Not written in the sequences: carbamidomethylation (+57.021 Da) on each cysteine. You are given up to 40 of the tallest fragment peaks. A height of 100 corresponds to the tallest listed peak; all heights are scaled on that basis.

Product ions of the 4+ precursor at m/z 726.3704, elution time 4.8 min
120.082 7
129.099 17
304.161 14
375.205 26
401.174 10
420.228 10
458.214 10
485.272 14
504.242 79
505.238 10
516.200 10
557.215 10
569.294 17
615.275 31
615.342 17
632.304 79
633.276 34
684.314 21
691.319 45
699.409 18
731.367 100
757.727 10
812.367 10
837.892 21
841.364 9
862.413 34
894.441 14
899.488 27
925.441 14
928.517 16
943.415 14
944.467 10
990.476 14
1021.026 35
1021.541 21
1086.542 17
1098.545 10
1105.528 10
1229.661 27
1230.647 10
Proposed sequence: KQDITITGASTLPKDEVDQMVQEAER
Match confidence: confident, 99%
PTMs: none
Formula: C121H204N34O46S
Bond coverage: 14 of 25
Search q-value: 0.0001
Precursor neutral mass: 2901.452 Da
Labelled peaks: y2 304.16, y3 375.21, b8-H2O²⁺ 420.23, b4 485.27, y4 504.24, b5-NH3 569.29, y5-NH3 615.28, b12²⁺ 615.34, y5 632.30, b6 699.41, y6 731.37, b21³⁺ 757.73, y7 862.41, b17²⁺ 899.49, y25³⁺ 925.44, b9 928.52, y16²⁺ 944.47, y8 990.48, b19²⁺ 1021.03, b20²⁺ 1086.54, b12 1229.66

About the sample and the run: The material is from Arabidopsis thaliana. The enzyme used for digestion was trypsin. The instrument used was TripleTOF 5600.